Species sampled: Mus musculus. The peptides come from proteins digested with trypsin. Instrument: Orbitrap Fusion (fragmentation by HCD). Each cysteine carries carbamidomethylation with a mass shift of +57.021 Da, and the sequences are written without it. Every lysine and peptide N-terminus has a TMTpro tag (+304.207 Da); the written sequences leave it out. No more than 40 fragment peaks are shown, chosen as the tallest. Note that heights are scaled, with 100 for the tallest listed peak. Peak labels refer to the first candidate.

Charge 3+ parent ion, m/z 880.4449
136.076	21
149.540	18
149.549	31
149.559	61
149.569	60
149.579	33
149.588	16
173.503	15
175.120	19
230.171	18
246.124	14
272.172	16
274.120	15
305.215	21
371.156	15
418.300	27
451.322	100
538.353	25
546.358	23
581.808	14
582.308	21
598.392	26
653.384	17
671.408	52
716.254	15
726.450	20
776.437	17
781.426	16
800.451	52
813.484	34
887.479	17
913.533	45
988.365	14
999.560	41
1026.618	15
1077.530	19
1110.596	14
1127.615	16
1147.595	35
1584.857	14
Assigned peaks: y1 = 451.322, y3 = 653.384, y4 = 800.451, y5 = 887.479, y7 = 1147.595, b1 = 418.300, b2 = 546.358, b7 = 1077.530, Y immonium = 136.076, whole tag = 305.215
Putative peptide: LQENCGANTSLPYSFSDK 90%
Elemental formula: C102[13C]14H181N25[15N]4O38S
Calculated mass: 2638.3194 Da
Bonds covered: 8 of 17
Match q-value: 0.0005
Species: Mus musculus